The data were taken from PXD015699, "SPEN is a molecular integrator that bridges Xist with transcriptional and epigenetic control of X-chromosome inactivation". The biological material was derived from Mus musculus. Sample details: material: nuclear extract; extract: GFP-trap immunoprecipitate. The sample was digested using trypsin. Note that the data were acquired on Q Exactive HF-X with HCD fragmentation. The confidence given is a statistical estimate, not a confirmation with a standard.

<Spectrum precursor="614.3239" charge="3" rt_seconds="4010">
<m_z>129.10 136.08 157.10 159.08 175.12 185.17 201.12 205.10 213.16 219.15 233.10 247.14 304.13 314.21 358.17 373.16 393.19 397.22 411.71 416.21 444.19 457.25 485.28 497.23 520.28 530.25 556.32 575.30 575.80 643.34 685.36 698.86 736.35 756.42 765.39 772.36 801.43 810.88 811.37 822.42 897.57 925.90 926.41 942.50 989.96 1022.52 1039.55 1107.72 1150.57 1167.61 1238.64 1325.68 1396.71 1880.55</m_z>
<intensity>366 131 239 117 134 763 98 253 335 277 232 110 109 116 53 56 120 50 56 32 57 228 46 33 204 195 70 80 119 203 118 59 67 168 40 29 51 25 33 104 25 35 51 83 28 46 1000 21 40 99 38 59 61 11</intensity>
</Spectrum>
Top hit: LVTMASAQPWLLHSMR
Estimated confidence: confident, 99%
Calculated monoisotopic mass: 1839.9488 Da | Error: +0.6 ppm | Share of listed intensity explained: 67% | Backbone bonds with an ion: 13 of 15 | From protein: General transcription factor 3C polypeptide 1 (Gtf3c1, Q8K284) | Residues whose order the peaks leave open: L1-V2, S14-M15
Fragment ions: y1 +R = 175.12, y3 +SM = 393.19, y4 +H = 530.25, y5 +L = 643.34, y6 +L = 756.42, y7 +W = 942.50, y8 +P = 1039.55, y8²⁺ = 520.28, y9 +Q = 1167.61, y10 +A = 1238.64, y11 +S = 1325.68, y12 +A = 1396.71, y12²⁺ = 698.86, b2 +LV = 213.16, b3 +T = 314.21, y8-NH3 = 1022.52, y9-NH3 = 1150.57, y9-H2O²⁺ = 575.30, y9-NH3²⁺ = 575.80, a2 = 185.17, internal AS = 159.08, internal VT = 201.12, internal TM-CO = 205.10, internal TM = 233.10, internal TMA = 304.13, internal ASAQ = 358.17, internal PWL = 397.22